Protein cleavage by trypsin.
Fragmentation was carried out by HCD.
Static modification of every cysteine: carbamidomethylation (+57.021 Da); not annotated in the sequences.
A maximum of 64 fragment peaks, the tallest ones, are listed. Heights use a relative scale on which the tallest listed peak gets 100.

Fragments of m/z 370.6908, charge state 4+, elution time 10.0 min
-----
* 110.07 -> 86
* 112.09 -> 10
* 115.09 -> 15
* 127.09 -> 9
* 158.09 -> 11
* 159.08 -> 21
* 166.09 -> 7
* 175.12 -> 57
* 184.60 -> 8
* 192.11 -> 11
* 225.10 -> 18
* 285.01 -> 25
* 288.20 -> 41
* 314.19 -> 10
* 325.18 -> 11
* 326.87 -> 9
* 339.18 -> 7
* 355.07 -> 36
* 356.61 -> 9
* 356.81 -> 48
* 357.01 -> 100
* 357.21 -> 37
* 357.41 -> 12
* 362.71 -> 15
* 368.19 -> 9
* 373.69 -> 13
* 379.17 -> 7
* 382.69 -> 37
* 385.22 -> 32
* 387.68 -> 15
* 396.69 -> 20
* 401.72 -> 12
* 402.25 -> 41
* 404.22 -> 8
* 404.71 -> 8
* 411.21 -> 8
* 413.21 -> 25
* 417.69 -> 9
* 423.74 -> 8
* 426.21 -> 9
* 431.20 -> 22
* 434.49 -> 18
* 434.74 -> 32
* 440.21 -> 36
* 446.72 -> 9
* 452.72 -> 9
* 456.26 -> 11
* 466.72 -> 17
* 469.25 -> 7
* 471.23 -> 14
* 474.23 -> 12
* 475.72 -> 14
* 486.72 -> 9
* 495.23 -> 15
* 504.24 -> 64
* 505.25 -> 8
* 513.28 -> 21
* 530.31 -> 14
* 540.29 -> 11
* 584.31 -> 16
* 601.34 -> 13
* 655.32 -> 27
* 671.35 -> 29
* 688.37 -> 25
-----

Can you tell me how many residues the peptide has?
Number of residues: 15.

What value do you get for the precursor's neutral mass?
1478.734 Da, from (m/z − 1.00728) × 4.

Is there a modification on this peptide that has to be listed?
Modified: yes (methylation on R3).

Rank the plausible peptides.
1) DAR[Methyl]GGPSHSAGANLR 99%

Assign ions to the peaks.
110.07 (immonium H); 112.09 (immonium R-NH3); 158.09 (y1-NH3); 159.08 (a2); 175.12 (y1); 225.10 (SH internal); 288.20 (y2); 339.18 (b3-H2O); 379.17 (GPSH internal); 385.22 (y3-NH3); 387.68 (b8-H2O 2+); 396.69 (b8 2+); 402.25 (y3); 404.71 (y8-NH3 2+); 431.20 (b9-H2O 2+); 440.21 (b9 2+); 456.26 (y4-NH3); 466.72 (b10-H2O 2+); 471.23 (b5); 475.72 (b10 2+); 495.23 (b11-H2O 2+); 504.24 (b11 2+); 513.28 (y5-NH3); 530.31 (y5); 584.31 (y6-NH3); 601.34 (y6); 655.32 (b7); 671.35 (y7-NH3); 688.37 (y7)